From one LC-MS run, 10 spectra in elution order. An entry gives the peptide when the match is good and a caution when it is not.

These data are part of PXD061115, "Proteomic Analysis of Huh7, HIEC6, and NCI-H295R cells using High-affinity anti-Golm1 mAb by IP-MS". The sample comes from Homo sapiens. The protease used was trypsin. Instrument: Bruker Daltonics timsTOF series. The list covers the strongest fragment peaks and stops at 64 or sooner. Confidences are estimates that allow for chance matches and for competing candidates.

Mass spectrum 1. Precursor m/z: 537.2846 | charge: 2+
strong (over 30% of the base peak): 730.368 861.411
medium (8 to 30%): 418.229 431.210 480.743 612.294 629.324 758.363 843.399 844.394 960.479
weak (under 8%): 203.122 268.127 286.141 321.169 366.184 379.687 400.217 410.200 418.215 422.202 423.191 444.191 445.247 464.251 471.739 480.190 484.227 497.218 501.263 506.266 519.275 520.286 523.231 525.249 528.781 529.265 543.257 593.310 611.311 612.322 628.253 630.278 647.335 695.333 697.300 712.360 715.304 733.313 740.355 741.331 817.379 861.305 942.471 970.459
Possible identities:
1. IVMTQT[-18.0106]PSSK (uncertain)
Marked peaks: 268.127 is int T[-18.0106]PS | 400.217 is y4-H2O | 410.200 is int TQT[-18.0106]P | 418.229 is y4 | 422.202 is y8-H2O 2+ | 431.210 is y8 2+ | 444.191 is int MTQT[-18.0106] | 445.247 is b4 | 471.739 is y9-H2O 2+ | 480.743 is y9 2+ | 501.263 is y5 | 611.311 is y6-H2O | 612.294 is y6-NH3 | 629.324 is y6 | 712.360 is y7-H2O | 730.368 is y7 | 843.399 is y8-H2O | 861.411 is y8 | 942.471 is y9-H2O | 960.479 is y9

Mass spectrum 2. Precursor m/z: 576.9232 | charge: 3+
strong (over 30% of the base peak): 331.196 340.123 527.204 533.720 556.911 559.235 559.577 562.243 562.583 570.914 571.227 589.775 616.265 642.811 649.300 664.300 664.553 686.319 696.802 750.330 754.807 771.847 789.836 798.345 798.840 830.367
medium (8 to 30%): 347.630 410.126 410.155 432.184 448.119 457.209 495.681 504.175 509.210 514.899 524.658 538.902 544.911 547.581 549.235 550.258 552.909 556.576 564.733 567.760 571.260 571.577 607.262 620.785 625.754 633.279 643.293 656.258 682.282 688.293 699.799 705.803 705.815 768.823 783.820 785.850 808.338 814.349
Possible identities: unknown

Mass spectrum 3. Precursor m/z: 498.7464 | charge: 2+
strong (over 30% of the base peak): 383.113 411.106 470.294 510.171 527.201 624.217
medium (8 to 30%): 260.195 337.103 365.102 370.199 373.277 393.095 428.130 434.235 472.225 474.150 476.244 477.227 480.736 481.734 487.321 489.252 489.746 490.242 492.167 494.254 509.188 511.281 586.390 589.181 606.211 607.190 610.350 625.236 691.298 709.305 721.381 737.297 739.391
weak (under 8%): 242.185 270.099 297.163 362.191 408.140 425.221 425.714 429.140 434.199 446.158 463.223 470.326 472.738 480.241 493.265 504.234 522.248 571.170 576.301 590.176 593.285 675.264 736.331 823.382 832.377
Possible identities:
1. EQEVNILK, carrying an aluminium ion in place of three protons (+23.958 Da) at an undetermined site (probable)
Protein's organism: Homo sapiens
Marked peaks: 242.185 is y2-H2O | 260.195 is y2 | 370.199 is y6 2+ | 373.277 is y3 | 383.113 is a3 | 393.095 is b3-H2O | 411.106 is b3 | 425.221 is y7-H2O 2+ | 425.714 is y7-NH3 2+ | 470.294 is y4-NH3 | 487.321 is y4 | 489.746 is p-H2O 2+ | 490.242 is p-NH3 2+ | 492.167 is b4-H2O | 510.171 is b4 | 586.390 is y5 | 606.211 is b5-H2O | 607.190 is b5-NH3 | 624.217 is b5 | 709.305 is a6 | 721.381 is y6-H2O | 737.297 is b6 | 739.391 is y6 | 832.377 is b7-H2O

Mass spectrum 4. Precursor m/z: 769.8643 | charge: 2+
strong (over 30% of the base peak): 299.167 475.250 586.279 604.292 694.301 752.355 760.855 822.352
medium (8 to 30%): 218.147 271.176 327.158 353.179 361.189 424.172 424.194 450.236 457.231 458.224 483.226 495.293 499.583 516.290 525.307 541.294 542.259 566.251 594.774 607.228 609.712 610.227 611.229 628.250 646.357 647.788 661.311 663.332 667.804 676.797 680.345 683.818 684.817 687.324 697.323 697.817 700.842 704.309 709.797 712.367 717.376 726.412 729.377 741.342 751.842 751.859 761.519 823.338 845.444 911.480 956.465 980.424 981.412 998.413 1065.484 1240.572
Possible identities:
1. IGQLEEQLEQEAK, carrying an aluminium ion in place of three protons (+23.958 Da) at an undetermined site (probable)
Protein's organism: Homo sapiens
Marked peaks: 218.147 is y2 | 271.176 is a3 | 299.167 is b3 | 458.224 is y4-NH3 | 475.250 is y4 | 541.294 is b5 | 586.279 is y5-H2O | 604.292 is y5 | 684.817 is y11 2+ | 694.301 is b6 | 704.309 is y12-H2O 2+ | 717.376 is y6 | 760.855 is p-H2O 2+ | 822.352 is b7 | 845.444 is y7 | 980.424 is y8-H2O | 981.412 is y8-NH3 | 1240.572 is y10

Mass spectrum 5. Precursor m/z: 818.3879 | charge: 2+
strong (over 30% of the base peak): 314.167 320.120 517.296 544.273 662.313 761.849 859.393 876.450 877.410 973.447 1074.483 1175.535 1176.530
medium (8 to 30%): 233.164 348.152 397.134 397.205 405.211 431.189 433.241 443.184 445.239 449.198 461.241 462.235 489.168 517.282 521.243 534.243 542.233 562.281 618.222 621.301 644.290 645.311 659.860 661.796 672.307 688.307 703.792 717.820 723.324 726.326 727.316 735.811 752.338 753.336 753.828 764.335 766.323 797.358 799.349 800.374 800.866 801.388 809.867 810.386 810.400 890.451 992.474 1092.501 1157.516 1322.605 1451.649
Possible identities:
1. IAEFTTNLT[-18.0106]EEEEK (uncertain)
2. IAEFTTNLTE[-18.0106]EEEK (outside chance)
The peaks do not settle the modification site.
Marked peaks for the first candidate: 314.167 is b3 | 348.152 is int AEF | 433.241 is a4 | 449.198 is int AEFT | 461.241 is b4 | 534.243 is y4 | 544.273 is b5-H2O | 562.281 is b5 | 645.311 is b6-H2O | 661.796 is y11 2+ | 717.820 is y12-NH3 2+ | 726.326 is y12 2+ | 753.336 is y13-NH3 2+ | 761.849 is y13 2+ | 809.867 is p-NH3 2+ | 859.393 is y7 | 890.451 is b8 | 973.447 is y8 | 1074.483 is y9 | 1157.516 is y10-H2O | 1175.535 is y10 | 1322.605 is y11 | 1451.649 is y12

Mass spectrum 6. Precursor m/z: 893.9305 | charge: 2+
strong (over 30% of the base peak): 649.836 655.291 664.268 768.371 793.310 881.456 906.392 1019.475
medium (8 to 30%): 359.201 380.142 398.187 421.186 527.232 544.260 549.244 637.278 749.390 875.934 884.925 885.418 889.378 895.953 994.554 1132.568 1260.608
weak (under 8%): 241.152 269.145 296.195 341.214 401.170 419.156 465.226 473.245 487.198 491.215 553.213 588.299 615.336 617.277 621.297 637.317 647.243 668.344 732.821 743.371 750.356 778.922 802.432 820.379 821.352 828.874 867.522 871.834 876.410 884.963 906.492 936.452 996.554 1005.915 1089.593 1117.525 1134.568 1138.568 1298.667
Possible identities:
1. [+26.0157]-LEEEQIILEDQNC[+57.0215]K (probable)
Protein's organism: Homo sapiens
Marked peaks: 241.152 is a2 | 269.145 is b2 | 398.187 is b3 | 421.186 is y3 | 527.232 is b4 | 549.244 is y4 | 637.278 is b5-H2O | 647.243 is y5-NH3 | 655.291 is b5 | 664.268 is y5 | 750.356 is b6-H2O | 768.371 is b6 | 793.310 is y6 | 881.456 is b7 | 884.925 is p-H2O 2+ | 885.418 is p-NH3 2+ | 889.378 is y7-NH3 | 906.392 is y7 | 994.554 is b8 | 1019.475 is y8 | 1132.568 is y9 | 1260.608 is y10

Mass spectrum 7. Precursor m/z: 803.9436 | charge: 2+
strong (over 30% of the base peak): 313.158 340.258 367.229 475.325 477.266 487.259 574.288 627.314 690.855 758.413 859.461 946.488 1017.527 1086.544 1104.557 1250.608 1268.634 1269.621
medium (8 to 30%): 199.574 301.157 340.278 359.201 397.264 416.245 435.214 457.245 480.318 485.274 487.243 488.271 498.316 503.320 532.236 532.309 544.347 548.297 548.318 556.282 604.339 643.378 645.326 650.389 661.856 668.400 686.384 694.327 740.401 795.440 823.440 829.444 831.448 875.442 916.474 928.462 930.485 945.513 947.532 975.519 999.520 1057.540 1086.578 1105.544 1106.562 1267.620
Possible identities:
1. LLIYSASTLASGVS[-18.0106]SR (uncertain)
2. LLIYSASTLASGVSS[-18.0106]R (uncertain)
The peaks do not settle the modification site.
Marked peaks for the first candidate: 313.158 is y3-H2O | 340.258 is b3 | 475.325 is a4 | 477.266 is int LIYS | 487.259 is y5 | 503.320 is b4 | 556.282 is y6-H2O | 574.288 is y6 | 627.314 is y7-H2O | 643.378 is b6-H2O | 645.326 is y7 | 690.855 is y14 2+ | 740.401 is y8-H2O | 758.413 is y8 | 831.448 is b8-H2O | 859.461 is y9 | 946.488 is y10 | 999.520 is y11-H2O | 1017.527 is y11 | 1086.544 is y12-H2O | 1104.557 is y12 | 1267.620 is y13

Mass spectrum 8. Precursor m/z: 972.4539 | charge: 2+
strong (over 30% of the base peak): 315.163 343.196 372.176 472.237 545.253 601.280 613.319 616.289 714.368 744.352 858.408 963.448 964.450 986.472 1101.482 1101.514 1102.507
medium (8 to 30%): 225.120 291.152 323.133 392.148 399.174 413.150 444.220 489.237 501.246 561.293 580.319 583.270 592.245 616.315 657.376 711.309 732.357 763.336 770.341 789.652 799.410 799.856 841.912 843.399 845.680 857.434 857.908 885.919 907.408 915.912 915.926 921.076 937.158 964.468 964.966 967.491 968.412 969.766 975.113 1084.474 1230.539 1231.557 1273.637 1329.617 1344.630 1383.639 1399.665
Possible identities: no peptide assigned

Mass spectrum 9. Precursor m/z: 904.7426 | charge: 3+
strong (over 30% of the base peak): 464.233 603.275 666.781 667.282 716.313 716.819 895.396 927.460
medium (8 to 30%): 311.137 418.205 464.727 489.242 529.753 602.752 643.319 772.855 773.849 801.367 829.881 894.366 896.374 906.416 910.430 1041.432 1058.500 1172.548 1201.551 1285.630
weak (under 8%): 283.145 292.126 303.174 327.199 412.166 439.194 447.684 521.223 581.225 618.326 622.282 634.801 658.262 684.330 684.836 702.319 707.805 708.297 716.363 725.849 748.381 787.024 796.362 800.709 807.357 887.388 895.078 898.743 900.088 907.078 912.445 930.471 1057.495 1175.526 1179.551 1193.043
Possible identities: none found

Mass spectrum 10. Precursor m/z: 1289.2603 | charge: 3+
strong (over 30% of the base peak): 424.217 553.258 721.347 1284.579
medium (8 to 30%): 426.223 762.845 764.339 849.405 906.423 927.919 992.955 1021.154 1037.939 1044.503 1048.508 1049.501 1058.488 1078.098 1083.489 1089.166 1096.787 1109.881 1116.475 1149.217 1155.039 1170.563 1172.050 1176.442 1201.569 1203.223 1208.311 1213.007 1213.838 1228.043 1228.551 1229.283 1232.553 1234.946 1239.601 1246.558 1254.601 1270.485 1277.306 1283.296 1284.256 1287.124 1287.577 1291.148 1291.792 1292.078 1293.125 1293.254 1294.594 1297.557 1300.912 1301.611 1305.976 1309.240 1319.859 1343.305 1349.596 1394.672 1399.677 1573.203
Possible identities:
1. DKVSLTC[+57.0215]MITDFFPEDITVEWQW[+3.9949]NGQPAENYK (outside chance)
2. DKVSLTC[+57.0215]MITDFFPEDITVEW[+3.9949]QWNGQPAENYK (outside chance)
The peaks do not settle the modification site.
Marked peaks for the first candidate: 424.217 is y3 | 553.258 is y4 | 721.347 is y6 | 762.845 is y12 2+ | 849.405 is y7 | 906.423 is y8 | 1048.508 is b9 | 1228.043 is y20 2+ | 1228.551 is y20 2+ isotope | 1246.558 is b11-H2O | 1573.203 is b26 2+